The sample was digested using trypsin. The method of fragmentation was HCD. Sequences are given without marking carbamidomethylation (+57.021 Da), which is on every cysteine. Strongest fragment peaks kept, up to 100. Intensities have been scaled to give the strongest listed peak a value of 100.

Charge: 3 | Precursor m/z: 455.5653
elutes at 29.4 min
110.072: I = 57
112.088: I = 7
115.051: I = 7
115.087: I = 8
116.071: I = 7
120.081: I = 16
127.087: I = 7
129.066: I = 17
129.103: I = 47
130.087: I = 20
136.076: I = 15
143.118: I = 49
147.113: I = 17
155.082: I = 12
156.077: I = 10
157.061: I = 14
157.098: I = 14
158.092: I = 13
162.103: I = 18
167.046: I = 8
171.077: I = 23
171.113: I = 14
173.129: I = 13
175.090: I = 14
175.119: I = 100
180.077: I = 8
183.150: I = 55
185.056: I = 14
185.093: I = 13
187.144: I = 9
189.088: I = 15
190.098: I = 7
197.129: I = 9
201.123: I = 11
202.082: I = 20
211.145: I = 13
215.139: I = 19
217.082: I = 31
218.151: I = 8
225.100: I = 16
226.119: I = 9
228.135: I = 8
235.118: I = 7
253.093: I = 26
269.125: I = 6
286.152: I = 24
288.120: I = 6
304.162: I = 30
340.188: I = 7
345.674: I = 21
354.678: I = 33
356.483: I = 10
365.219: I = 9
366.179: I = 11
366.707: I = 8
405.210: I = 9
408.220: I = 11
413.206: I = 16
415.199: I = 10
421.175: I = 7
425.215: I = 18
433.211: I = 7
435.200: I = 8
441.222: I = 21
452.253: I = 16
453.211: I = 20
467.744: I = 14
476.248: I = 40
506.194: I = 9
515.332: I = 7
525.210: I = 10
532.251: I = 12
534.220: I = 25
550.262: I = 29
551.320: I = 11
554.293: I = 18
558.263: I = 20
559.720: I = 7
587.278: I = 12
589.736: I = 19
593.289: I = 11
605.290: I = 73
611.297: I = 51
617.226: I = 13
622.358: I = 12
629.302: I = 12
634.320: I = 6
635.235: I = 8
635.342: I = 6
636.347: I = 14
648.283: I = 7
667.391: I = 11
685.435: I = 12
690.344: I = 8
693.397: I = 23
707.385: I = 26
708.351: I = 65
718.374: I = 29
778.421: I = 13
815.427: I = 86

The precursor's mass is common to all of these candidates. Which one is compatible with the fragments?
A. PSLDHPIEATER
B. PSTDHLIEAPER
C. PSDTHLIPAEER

A; PSLDHPIEATER.

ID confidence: 0.99
Peak labels: 110.072 is imm. H, 112.088 is imm. R-17, 157.098 is a2, 158.092 is y1-17, 175.119 is y1, 185.093 is b2, 286.152 is y2-18, 304.162 is y2, 340.188 is int(PIE), 366.179 is int(LDH), 405.210 is y3, 408.220 is y7(2+), 413.206 is b4, 453.211 is int(SLDH), 467.744 is y8-18(2+), 476.248 is y4, 532.251 is b5-18, 550.262 is b5, 587.278 is y5-18, 605.290 is y5, 629.302 is b6-18, 634.320 is y11(2+), 718.374 is y6, 815.427 is y7